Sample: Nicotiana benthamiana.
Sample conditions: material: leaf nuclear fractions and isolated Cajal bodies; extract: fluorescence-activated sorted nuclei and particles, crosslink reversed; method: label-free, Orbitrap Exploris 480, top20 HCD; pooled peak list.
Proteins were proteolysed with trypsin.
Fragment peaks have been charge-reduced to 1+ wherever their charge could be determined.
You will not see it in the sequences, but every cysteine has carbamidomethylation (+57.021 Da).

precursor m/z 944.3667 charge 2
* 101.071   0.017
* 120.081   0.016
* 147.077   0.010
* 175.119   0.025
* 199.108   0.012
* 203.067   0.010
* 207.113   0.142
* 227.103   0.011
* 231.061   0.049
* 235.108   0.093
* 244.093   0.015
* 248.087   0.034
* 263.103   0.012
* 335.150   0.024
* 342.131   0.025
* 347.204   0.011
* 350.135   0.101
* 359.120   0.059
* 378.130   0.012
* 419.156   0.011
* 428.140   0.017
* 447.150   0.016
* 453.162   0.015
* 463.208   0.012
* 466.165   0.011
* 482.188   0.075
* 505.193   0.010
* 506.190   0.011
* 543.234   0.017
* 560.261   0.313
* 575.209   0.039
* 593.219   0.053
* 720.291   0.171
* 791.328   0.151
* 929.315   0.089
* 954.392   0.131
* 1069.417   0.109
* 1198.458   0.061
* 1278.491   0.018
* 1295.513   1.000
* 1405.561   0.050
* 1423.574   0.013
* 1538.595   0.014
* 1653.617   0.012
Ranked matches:
* SFDDQPEDYACPQCR (prob. 99%)
Elemental formula: C77H110N22O30S2
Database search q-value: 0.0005
Order not shown by the fragments: S1-F2
Fragment annotation: imm. Q at 101.07, imm. F at 120.08, y1 at 175.12, internal PE-CO at 199.11, internal DD-CO at 203.07, a2 at 207.11, internal PE at 227.10, internal DD at 231.06, b2 at 235.11, internal DQ at 244.09, internal FD at 263.10, y2 at 335.15, internal PED at 342.13, b3 at 350.14, internal DDQ at 359.12, internal FDD at 378.13, b4-H2O at 447.15, y3 at 463.21, internal PEDY at 505.19, internal FDDQ at 506.19, y4-NH3 at 543.23, y4 at 560.26, b5-H2O at 575.21, b5 at 593.22, y5 at 720.29, y6 at 791.33, y7 at 954.39, y8 at 1069.42, y9 at 1198.46, y10-NH3 at 1278.49, y10 at 1295.51, y11-H2O at 1405.56, y11 at 1423.57, y12 at 1538.60, y13 at 1653.62